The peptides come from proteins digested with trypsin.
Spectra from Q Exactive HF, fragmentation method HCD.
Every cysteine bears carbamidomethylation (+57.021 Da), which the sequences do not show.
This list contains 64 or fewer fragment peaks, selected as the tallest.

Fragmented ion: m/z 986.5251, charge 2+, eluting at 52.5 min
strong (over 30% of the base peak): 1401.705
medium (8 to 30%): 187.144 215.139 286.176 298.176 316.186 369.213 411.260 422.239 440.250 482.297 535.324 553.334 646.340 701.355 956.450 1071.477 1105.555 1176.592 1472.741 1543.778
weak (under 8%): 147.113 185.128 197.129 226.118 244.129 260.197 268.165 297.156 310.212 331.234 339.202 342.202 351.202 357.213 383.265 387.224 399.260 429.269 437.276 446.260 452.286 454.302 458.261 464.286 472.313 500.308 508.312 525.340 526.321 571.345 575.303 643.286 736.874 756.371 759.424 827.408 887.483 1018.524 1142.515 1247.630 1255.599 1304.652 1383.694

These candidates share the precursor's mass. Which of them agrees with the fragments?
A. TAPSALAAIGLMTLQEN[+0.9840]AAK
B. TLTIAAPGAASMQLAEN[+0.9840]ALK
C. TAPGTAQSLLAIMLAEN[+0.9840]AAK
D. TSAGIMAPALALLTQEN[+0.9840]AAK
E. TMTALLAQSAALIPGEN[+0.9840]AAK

Best fit: B
b and y ions matched: 2 for A, 23 for B, 1 for C, 1 for D and 1 for E.

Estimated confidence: 0.99
Labelled peaks:
| m/z | ion |
|---|---|
| 147.11 | y1 |
| 185.13 | int. IA |
| 187.14 | a2 |
| 197.13 | b2-H2O |
| 215.14 | b2 |
| 226.12 | int. APG |
| 260.20 | y2 |
| 268.17 | int. TIA-H2O |
| 286.18 | int. TIA |
| 297.16 | int. AAPG |
| 298.18 | b3-H2O |
| 316.19 | b3 |
| 331.23 | y3 |
| 357.21 | int. TIAA |
| 399.26 | int. LTIA |
| 411.26 | b4-H2O |
| 429.27 | b4 |
| 446.26 | y4 |
| 472.31 | a5 |
| 482.30 | b5-H2O |
| 500.31 | b5 |
| 553.33 | b6-H2O |
| 571.35 | b6 |
| 575.30 | y5 |
| 646.34 | y6 |
| 701.36 | y14++ |
| 736.87 | y15++ |
| 759.42 | y7 |
| 887.48 | y8 |
| 1018.52 | y9 |
| 1105.56 | y10 |
| 1176.59 | y11 |
| 1247.63 | y12 |
| 1304.65 | y13 |
| 1383.69 | y14-H2O |
| 1401.71 | y14 |
| 1472.74 | y15 |
| 1543.78 | y16 |